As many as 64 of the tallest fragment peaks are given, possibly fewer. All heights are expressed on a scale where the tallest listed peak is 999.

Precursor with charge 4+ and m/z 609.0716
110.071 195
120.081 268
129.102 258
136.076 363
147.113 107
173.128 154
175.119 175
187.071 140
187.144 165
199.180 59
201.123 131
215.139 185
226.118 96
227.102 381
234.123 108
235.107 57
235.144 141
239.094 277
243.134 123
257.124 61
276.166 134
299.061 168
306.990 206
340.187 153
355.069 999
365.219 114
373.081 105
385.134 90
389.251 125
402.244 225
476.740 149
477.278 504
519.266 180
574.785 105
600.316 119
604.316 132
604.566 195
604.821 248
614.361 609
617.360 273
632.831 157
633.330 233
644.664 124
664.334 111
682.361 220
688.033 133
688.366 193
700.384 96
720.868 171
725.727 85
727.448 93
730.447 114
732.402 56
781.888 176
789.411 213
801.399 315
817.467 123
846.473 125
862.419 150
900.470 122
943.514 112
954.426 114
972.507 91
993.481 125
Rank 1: QEILENKDVVVQHVHFDGLGR isolated at M+1 (90%)
Molecular formula: C107H170N32O33
Bond coverage: 11 of 20
Assigned peaks: 801.399 = y7, 120.081 = Imm-F, 604.821 = parent-NH3⁴⁺ iso1, 633.330 = y11²⁺ iso1, 402.244 = y4, 682.361 = y12²⁺, 789.411 = y14²⁺, 110.071 = Imm-H, 604.566 = parent-NH3⁴⁺, 688.366 = y18³⁺ iso1, 519.266 = y9²⁺, 175.119 = y1, 632.831 = y11²⁺, 476.740 = b8-H2O²⁺, 688.033 = y18³⁺, 604.316 = parent-H2O⁴⁺, 900.470 = y8, 664.334 = y6, 574.785 = y10-NH3²⁺, 725.727 = y19³⁺

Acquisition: The sample comes from Homo sapiens. Cleavage enzyme: trypsin. Fragmentation was done with HCD.